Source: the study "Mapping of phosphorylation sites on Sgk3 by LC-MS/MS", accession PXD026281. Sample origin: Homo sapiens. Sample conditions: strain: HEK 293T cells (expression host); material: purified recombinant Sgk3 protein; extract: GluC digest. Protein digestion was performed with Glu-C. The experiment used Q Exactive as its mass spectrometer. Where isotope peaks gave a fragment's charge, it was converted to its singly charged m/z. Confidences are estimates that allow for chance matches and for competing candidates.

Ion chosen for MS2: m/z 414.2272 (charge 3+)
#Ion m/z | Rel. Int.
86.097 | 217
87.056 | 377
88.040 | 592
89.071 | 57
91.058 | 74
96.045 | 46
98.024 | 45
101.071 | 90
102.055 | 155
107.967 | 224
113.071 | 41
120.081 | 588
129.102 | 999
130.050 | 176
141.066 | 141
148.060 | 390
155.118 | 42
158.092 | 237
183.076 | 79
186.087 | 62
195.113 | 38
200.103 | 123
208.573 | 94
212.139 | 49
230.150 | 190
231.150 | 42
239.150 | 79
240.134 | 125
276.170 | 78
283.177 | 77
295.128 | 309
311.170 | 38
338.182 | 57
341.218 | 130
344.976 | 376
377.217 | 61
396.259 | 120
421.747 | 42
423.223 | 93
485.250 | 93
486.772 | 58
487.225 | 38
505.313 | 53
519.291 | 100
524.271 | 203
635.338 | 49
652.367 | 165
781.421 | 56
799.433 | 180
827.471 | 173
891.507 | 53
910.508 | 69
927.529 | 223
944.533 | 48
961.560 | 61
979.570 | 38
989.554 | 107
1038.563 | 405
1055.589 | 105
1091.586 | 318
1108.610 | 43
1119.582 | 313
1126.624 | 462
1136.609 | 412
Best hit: NAQKFKTKFE (very strong, 99%)
Modifications: none
Molecular formula: C57H89N15O16
Precursor error: -1.1 ppm
Intensity explained: 49%
Protein match: Ran-specific GTPase-activating protein (RANBP1, P43487)
Species: Homo sapiens
Neutral mass: 1239.660 Da
Assignments:
87.056,a1
101.071,Q immonium
102.055,E immonium
120.081,F immonium
130.050,y1-H2O
148.060,y1
158.092,a2
186.087,b2
200.103,internal AQ
212.139,internal KT-H2O
230.150,internal KT
231.150,internal KT isotope
276.170,internal KF
295.128,y2
377.217,internal FKT
423.223,y3
505.313,internal KFKT
519.291,y8-H2O^2+
524.271,y4
635.338,y5-NH3
652.367,y5
781.421,y6-H2O
799.433,y6
910.508,y7-NH3
927.529,y7
1038.563,y8-NH3
1055.589,y8
1108.610,y9-H2O
1126.624,y9